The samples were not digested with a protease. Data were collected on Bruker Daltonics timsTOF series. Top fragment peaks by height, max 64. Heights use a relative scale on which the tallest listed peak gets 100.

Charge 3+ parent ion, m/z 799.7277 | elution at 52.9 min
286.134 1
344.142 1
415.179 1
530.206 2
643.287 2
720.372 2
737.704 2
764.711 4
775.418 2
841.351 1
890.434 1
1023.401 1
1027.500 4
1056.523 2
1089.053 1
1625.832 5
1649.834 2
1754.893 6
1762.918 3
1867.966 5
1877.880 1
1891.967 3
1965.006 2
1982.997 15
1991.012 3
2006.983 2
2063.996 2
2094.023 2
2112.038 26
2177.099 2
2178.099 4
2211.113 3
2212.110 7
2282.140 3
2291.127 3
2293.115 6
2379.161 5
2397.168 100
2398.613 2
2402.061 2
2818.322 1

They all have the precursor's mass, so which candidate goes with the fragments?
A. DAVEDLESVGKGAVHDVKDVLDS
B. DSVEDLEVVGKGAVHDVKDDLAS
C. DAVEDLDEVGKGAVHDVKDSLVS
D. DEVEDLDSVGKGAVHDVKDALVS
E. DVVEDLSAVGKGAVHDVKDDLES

Candidate A.

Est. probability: 0.99
Peaks accounted for:
  286.13 b3
  344.14 VED internal
  415.18 b4
  530.21 b5
  643.29 b6
  720.37 y14++
  737.70 y21+++
  775.42 y7
  841.35 b8-H2O
  890.43 y8
  1027.50 y9
  1056.52 y20++
  1089.05 b21++
  1625.83 y16
  1754.89 y17
  1867.97 y18
  1983.00 y19
  2064.00 b20
  2094.02 y20-H2O
  2112.04 y20
  2177.10 b21
  2178.10 b21 M+1
  2211.11 y21
  2212.11 y21 M+1
  2282.14 y22
  2397.17 p